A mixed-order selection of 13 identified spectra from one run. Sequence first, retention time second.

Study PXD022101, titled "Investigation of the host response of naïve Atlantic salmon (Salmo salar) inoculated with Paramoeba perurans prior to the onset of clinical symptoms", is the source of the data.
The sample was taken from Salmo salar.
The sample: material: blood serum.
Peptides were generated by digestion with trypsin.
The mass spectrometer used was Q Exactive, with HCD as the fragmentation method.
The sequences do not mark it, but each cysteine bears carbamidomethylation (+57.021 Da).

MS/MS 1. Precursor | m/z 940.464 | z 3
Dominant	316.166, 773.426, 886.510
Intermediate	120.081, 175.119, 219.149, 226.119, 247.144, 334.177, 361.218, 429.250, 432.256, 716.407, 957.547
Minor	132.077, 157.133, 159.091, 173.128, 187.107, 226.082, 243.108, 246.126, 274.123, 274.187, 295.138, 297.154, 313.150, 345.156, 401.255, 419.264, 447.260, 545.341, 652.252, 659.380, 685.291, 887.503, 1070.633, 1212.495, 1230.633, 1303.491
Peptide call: FVSIPQSWADSEQNCLALGGNLASVR (0.99)
Peaks accounted for: Imm-F = 120.081; Imm-W = 159.091; y1+ = 175.119; int VS = 187.107; a2+ = 219.149; int PQ = 226.119; int QN = 243.108; int CL-CO = 246.126; b2+ = 247.144; int CL = 274.123; y2+ = 274.187; int PQS-H2O = 295.138; int PQS = 313.150; b3-H2O+ = 316.166; b3+ = 334.177; int SWA = 345.156; y3+ = 361.218; a4+ = 419.264; b4-H2O+ = 429.250; y4+ = 432.256; b4+ = 447.260; y5+ = 545.341; y6+ = 659.380; int PQSWAD = 685.291; y7+ = 716.407; y8+ = 773.426; y9+ = 886.510; y10+ = 957.547; y11+ = 1070.633
tR = 50.2 min

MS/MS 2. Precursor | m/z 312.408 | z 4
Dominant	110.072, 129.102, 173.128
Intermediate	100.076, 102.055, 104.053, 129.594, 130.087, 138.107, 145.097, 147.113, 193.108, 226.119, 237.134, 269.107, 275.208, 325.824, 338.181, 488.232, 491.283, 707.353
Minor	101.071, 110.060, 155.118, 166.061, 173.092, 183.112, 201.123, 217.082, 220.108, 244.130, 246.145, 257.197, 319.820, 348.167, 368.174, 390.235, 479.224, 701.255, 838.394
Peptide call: ATVHMSETDKK (0.99)
Peaks accounted for: Imm-E = 102.055; Imm-M = 104.053; Imm-H = 110.072; y1-H2O+ = 129.102; y2-NH3++ = 129.594; y1-NH3+ = 130.087; y2++ = 138.107; a2+ = 145.097; y1+ = 147.113; b2+ = 173.092; int TV-CO = 173.128; int TV-H2O = 183.112; int TV = 201.123; int SE = 217.082; int VH = 237.134; int DK = 244.130; y4++ = 246.145; y2-H2O+ = 257.197; int HM = 269.107; y2+ = 275.208; y8+++ = 325.824; int TVH = 338.181; int VHM = 368.174; y3+ = 390.235; y8-H2O++ = 479.224; y8++ = 488.232; y4+ = 491.283; y6+ = 707.353; y7+ = 838.394
tR = 7.4 min

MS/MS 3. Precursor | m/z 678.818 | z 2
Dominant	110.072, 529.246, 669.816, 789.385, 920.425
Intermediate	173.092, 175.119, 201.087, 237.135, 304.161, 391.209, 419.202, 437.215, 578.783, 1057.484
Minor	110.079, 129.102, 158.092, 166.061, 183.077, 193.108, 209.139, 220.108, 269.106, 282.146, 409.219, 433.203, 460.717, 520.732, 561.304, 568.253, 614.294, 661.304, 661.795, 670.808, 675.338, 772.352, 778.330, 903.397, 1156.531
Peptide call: EAVHMNNKEER (0.99)
Peaks accounted for: Imm-H = 110.072; y1-NH3+ = 158.092; a2+ = 173.092; y1+ = 175.119; b2-H2O+ = 183.077; b2+ = 201.087; int VH-CO = 209.139; int VH = 237.135; int HM = 269.106; b3-H2O+ = 282.146; y2+ = 304.161; a4+ = 409.219; b4-H2O+ = 419.202; y3+ = 433.203; b4+ = 437.215; y7++ = 460.717; y8-NH3++ = 520.732; y8++ = 529.246; y4+ = 561.304; b5+ = 568.253; y9++ = 578.783; y10++ = 614.294; precursor-H2O++ = 669.816; y5+ = 675.338; y6-NH3+ = 772.352; b7-H2O+ = 778.330; y6+ = 789.385; y7-NH3+ = 903.397; y7+ = 920.425; y8+ = 1057.484
tR = 7.5 min

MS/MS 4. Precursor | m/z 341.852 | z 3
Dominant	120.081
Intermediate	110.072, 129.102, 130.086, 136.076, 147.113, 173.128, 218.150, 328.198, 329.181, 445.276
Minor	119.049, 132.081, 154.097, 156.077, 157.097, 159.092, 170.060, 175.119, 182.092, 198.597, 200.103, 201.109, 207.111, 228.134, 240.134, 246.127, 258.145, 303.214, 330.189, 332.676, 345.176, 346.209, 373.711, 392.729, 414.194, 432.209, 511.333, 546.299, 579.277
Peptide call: KESSFVQAK (0.99)
Peaks accounted for: Imm-F = 120.081; y1-H2O+ = 129.102; y1-NH3+ = 130.086; y1+ = 147.113; int QA = 200.103; y2+ = 218.150; int VQ = 228.134; b2-H2O+ = 240.134; b2+ = 258.145; y3-H2O+ = 328.198; y3-NH3+ = 329.181; b3+ = 345.176; y3+ = 346.209; b4-H2O+ = 414.194; b4+ = 432.209; y4+ = 445.276; b5+ = 579.277
tR = 10.1 min

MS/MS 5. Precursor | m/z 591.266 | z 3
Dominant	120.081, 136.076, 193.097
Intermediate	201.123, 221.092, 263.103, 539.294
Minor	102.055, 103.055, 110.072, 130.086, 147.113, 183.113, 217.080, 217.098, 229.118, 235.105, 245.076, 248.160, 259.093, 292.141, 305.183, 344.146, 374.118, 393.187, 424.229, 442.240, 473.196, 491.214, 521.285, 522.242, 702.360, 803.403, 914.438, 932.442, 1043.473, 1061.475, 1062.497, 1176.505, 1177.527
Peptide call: GYFDLDEETYPHGTK (0.99)
Peaks accounted for: Imm-E = 102.055; Imm-H = 110.072; Imm-F = 120.081; y1-NH3+ = 130.086; Imm-Y = 136.076; y1+ = 147.113; a2+ = 193.097; int DL-CO = 201.123; int DE-CO = 217.080; b2+ = 221.092; int DL = 229.118; int DE = 245.076; y2+ = 248.160; int EE = 259.093; int FD = 263.103; int PHG = 292.141; y3+ = 305.183; int DLD = 344.146; int DEE = 374.118; int PHGT = 393.187; y4-H2O+ = 424.229; y4+ = 442.240; int FDLD = 491.214; y5-H2O+ = 521.285; y9-H2O++ = 522.242; y5+ = 539.294; y6+ = 702.360; y7+ = 803.403; y8-H2O+ = 914.438; y8+ = 932.442; y9-H2O+ = 1043.473; y9+ = 1061.475; y10+ = 1176.505
tR = 33.2 min

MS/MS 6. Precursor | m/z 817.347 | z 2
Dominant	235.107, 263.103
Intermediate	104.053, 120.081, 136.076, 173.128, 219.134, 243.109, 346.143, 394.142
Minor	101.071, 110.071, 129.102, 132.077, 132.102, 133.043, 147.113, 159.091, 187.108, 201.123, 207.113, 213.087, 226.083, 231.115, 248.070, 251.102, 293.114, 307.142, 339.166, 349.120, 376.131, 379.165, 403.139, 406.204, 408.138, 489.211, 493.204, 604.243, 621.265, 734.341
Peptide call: DFMVDYELNQCSI (0.99)
Peaks accounted for: Imm-Q = 101.071; Imm-M = 104.053; Imm-F = 120.081; y1+ = 132.102; Imm-C(cam) = 133.043; Imm-Y = 136.076; y2-H2O+ = 201.123; y2+ = 219.134; int MV = 231.115; a2+ = 235.107; int NQ = 243.109; int CS = 248.070; b2+ = 263.103; int YE = 293.114; int MVD = 346.143; b3-H2O+ = 376.131; y3+ = 379.165; b3+ = 394.142; int NQC = 403.139; int DYE = 408.138; y4-H2O+ = 489.211; y5-NH3+ = 604.243; y5+ = 621.265
tR = 50.3 min

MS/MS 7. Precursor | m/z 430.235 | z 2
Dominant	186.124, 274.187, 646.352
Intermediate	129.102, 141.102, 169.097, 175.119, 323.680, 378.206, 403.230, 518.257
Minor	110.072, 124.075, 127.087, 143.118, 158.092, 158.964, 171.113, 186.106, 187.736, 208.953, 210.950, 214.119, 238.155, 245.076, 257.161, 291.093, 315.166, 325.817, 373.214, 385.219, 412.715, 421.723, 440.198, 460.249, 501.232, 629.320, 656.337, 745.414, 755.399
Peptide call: NVKDEVR (0.99)
Peaks accounted for: y1-NH3+ = 158.092; y1+ = 175.119; a2+ = 186.124; b2+ = 214.119; int DE = 245.076; y2-NH3+ = 257.161; y2+ = 274.187; y5-NH3++ = 315.166; y5++ = 323.680; y6++ = 373.214; y3-H2O+ = 385.219; y3+ = 403.230; precursor-NH3++ = 421.723; y4-NH3+ = 501.232; y4+ = 518.257; y5-NH3+ = 629.320; y5+ = 646.352; y6+ = 745.414
tR = 6.9 min

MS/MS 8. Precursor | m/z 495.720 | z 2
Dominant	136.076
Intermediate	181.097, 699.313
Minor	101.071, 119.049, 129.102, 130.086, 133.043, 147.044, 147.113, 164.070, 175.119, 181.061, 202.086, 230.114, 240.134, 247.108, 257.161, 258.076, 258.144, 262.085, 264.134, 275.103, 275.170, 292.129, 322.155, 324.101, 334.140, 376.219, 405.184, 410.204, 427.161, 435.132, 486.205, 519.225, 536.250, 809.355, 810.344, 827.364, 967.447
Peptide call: YQYCTQK (0.99)
Peaks accounted for: Imm-Q = 101.071; y1-H2O+ = 129.102; y1-NH3+ = 130.086; Imm-C(cam) = 133.043; Imm-Y = 136.076; y1+ = 147.113; int TQ = 230.114; y2-H2O+ = 257.161; y2-NH3+ = 258.144; int CT = 262.085; a2+ = 264.134; b2-NH3+ = 275.103; y2+ = 275.170; b2+ = 292.129; int YC = 324.101; y3+ = 376.219; y6-H2O++ = 405.184; y4-NH3+ = 519.225; y4+ = 536.250; y5+ = 699.313; y6-H2O+ = 809.355; y6-NH3+ = 810.344; y6+ = 827.364
tR = 11.4 min

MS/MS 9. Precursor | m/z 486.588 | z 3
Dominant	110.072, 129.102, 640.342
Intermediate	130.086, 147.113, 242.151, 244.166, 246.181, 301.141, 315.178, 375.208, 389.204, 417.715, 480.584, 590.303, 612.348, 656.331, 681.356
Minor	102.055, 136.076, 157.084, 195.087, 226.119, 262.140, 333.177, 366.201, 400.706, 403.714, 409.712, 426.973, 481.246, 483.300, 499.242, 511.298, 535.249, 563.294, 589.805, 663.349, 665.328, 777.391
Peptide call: GTRPVEHGYKADK (0.99)
Peaks accounted for: Imm-E = 102.055; Imm-H = 110.072; y1-H2O+ = 129.102; y1-NH3+ = 130.086; Imm-Y = 136.076; y1+ = 147.113; int HG = 195.087; y2+ = 262.140; b3+ = 315.178; y3+ = 333.177; b7++ = 389.204; y7-H2O++ = 400.706; y7++ = 409.712; b8++ = 417.715; precursor-H2O+++ = 480.584; a5+ = 483.300; b9++ = 499.242; b5+ = 511.298; b10++ = 563.294; b11-H2O++ = 589.805; b11-NH3++ = 590.303; a6+ = 612.348; b6+ = 640.342; b12++ = 656.331; y6-H2O+ = 663.349; y6+ = 681.356
tR = 5.9 min

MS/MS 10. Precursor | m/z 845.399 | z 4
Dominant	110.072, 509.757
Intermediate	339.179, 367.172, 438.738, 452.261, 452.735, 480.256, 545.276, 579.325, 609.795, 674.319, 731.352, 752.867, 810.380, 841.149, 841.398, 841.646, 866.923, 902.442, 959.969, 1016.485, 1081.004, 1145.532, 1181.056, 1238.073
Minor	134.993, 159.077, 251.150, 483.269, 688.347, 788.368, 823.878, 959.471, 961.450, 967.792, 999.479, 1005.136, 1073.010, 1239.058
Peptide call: TGAHLVSTHNAEENNALDEFTQWSSRPNPR (0.99)
Peaks accounted for: Imm-H = 110.072; b2+ = 159.077; int HL = 251.150; a4+ = 339.179; b4+ = 367.172; a5+ = 452.261; b9++ = 452.735; b5+ = 480.256; y4+ = 483.269; b10++ = 509.757; b11++ = 545.276; b6+ = 579.325; b12++ = 609.795; b13++ = 674.319; y11++ = 688.347; y12++ = 752.867; b15++ = 788.368; y13++ = 810.380; b16++ = 823.878; precursor-NH3++++ = 841.149; precursor-NH3++++ iso1 = 841.398; precursor-NH3++++ iso2 = 841.646; y14++ = 866.923; y15++ = 902.442; y16++ = 959.471; y16++ iso1 = 959.969; y17++ = 1016.485; y18++ = 1081.004; y19++ = 1145.532; y20++ = 1181.056; y21++ = 1238.073
tR = 36.0 min

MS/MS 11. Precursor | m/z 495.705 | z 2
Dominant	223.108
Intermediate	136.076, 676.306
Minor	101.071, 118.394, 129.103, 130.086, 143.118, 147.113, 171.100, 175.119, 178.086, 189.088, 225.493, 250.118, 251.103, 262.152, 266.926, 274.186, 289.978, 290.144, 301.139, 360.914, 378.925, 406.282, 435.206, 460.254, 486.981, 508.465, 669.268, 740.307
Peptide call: SYASM[Oxidation]CQK (0.98)
Peaks accounted for: Imm-Q = 101.071; y1-H2O+ = 129.103; y1-NH3+ = 130.086; Imm-Y = 136.076; y1+ = 147.113; a2+ = 223.108; b2+ = 251.103; y3+ = 435.206; y5+ = 669.268; y6-CH4SO+ = 676.306; y6+ = 740.307
tR = 6.6 min

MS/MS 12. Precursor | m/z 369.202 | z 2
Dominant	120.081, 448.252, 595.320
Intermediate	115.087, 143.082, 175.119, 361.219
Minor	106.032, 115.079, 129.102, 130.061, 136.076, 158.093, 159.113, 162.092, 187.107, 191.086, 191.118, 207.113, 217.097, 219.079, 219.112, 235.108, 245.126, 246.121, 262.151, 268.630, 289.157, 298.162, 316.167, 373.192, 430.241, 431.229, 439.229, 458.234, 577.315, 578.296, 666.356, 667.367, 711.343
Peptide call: AAFSVSR (0.99)
Peaks accounted for: a2+ = 115.087; Imm-F = 120.081; b2+ = 143.082; y1-NH3+ = 158.093; int SV-CO = 159.113; y1+ = 175.119; int SV = 187.107; int AF-CO = 191.118; int FS-CO = 207.113; int FS-H2O = 217.097; int AF = 219.112; int FS = 235.108; y2-NH3+ = 245.126; y2+ = 262.151; y5-H2O++ = 289.157; y5++ = 298.162; y3+ = 361.219; y4-H2O+ = 430.241; y4-NH3+ = 431.229; y4+ = 448.252; y5-H2O+ = 577.315; y5-NH3+ = 578.296; y5+ = 595.320; y6+ = 666.356
tR = 17.0 min

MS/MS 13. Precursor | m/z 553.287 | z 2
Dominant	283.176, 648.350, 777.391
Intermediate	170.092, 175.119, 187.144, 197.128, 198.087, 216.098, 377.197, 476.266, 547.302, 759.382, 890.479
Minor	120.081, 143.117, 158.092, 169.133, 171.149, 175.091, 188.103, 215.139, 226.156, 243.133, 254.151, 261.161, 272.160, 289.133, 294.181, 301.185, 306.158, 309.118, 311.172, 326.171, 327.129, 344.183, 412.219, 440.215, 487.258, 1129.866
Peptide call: GGTLETAVAMR (0.99)
Peaks accounted for: y1-NH3+ = 158.092; y1+ = 175.119; int TL-CO = 187.144; a3+ = 188.103; int TL-H2O = 197.128; b3-H2O+ = 198.087; int TL = 215.139; b3+ = 216.098; int LE = 243.133; int GTL-H2O = 254.151; int GTL = 272.160; y2-NH3+ = 289.133; y2+ = 306.158; b4-H2O+ = 311.172; int TLE-H2O = 326.171; int TLE = 344.183; y3+ = 377.197; b5-H2O+ = 440.215; y4+ = 476.266; y9-H2O++ = 487.258; y5+ = 547.302; y6+ = 648.350; y7-H2O+ = 759.382; y7+ = 777.391; y8+ = 890.479
tR = 25.8 min